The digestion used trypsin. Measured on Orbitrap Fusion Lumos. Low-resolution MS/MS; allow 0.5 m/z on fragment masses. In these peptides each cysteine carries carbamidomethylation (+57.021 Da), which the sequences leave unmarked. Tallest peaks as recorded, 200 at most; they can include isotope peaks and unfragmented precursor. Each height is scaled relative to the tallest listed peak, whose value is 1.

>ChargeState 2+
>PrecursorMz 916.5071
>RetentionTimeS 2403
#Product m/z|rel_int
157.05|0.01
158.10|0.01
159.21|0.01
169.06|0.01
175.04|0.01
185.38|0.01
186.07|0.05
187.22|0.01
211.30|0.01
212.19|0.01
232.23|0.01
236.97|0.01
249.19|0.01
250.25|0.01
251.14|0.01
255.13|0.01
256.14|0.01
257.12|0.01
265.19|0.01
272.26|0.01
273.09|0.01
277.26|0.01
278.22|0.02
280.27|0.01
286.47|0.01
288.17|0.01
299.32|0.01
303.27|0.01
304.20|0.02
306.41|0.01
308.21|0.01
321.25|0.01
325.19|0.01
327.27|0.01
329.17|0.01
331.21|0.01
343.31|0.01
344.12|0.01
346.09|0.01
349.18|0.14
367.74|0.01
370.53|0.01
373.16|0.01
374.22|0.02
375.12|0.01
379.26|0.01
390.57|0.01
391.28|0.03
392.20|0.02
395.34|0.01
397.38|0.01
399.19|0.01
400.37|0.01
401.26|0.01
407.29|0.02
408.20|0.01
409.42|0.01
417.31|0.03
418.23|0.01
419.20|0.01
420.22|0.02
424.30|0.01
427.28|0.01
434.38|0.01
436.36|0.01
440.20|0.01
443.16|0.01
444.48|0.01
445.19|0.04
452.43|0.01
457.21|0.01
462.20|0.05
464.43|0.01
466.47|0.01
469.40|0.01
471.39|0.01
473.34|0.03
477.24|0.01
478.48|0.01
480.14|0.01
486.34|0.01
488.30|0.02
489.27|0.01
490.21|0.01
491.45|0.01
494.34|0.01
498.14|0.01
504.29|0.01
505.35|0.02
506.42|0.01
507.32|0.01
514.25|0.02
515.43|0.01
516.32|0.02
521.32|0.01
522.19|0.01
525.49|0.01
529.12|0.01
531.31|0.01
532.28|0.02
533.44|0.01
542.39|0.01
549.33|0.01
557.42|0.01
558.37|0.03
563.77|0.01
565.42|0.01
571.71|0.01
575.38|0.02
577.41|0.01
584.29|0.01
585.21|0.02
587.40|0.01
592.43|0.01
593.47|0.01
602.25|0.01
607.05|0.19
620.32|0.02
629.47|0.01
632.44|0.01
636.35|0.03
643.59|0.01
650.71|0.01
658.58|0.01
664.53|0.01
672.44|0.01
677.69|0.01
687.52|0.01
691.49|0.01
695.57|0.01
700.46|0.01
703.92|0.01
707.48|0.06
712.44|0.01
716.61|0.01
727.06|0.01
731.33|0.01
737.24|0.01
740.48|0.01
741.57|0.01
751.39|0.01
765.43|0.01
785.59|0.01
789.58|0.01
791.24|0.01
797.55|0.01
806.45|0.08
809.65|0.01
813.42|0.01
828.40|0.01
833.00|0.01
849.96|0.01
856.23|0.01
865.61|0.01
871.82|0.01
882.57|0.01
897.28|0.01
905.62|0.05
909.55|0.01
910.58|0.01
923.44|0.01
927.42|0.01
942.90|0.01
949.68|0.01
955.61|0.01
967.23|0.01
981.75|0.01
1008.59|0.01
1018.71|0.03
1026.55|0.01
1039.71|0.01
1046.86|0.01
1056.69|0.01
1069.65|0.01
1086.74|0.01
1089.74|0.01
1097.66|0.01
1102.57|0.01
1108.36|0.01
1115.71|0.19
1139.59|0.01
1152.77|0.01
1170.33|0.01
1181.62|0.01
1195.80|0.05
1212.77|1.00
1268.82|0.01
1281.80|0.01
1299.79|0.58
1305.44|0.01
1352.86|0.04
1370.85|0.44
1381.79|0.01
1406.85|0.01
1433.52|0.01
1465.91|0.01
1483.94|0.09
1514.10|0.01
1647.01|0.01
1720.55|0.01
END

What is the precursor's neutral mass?
A neutral mass of 1831.000 Da follows from (m/z − 1.00728) × 2.

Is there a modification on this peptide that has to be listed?
No, none to report.

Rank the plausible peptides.
ANYLASPPLVVAYGLAGR [firm]

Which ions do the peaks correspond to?
y(5) 473.34, y(6) 636.35, y(7) 707.48, y(8) 806.45, y(9) 905.62, y(10) 1018.71, y(11) 1115.71, y(11)^2 558.37, y(12) 1212.77, y(12)^2 607.05, y(13) 1299.79, y(14) 1370.85, y(15) 1483.94, b(2) 186.07, b(3) 349.18, b(4) 462.20, b(6) 620.32, y(12)-NH3 1195.80, y(14)-H2O 1352.86, b(4)-NH3 445.19, a(5) 505.35

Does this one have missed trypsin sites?
None present.

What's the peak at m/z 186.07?
The signal at m/z 186.07 is annotated b(2): the first 2 residues (AN), charge 1+.

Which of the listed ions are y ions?
y5, y6, y7, y8, y9, y10, y11, y12, y13, y14 and y15.